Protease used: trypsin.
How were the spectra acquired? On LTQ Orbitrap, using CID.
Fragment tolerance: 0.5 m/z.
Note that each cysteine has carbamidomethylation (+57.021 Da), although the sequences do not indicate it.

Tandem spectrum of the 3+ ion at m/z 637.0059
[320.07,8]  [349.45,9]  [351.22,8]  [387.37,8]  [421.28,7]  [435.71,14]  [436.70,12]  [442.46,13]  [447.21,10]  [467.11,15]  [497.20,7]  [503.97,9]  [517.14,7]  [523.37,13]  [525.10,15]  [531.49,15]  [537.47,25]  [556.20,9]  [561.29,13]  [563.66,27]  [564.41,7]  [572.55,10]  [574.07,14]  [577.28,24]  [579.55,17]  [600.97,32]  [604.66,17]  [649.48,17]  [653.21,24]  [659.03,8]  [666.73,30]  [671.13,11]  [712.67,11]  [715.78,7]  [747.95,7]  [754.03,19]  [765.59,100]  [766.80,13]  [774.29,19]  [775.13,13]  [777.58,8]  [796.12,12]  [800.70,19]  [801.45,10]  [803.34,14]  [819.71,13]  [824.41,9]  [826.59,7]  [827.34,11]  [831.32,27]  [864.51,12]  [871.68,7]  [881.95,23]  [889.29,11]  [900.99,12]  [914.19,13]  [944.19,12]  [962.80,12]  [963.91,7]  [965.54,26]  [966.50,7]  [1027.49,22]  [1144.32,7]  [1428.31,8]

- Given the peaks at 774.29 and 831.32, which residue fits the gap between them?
  A gap of 57.03 fits glycine (G), residue mass 57.02.

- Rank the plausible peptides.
  MTDLLAEGITVVENIYK
Confidence: 0.99

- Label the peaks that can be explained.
  a3 = 320.07; b10++ = 523.37; y4 = 537.47; b5-H2O = 556.20; y5 = 666.73; y13-H2O++ = 715.78; y6 = 765.59; b7 = 774.29; b15++ = 800.70; b8 = 831.32; y7 = 864.51; b16++ = 881.95; y8 = 965.54; y8 M+1 = 966.50; b10-H2O = 1027.49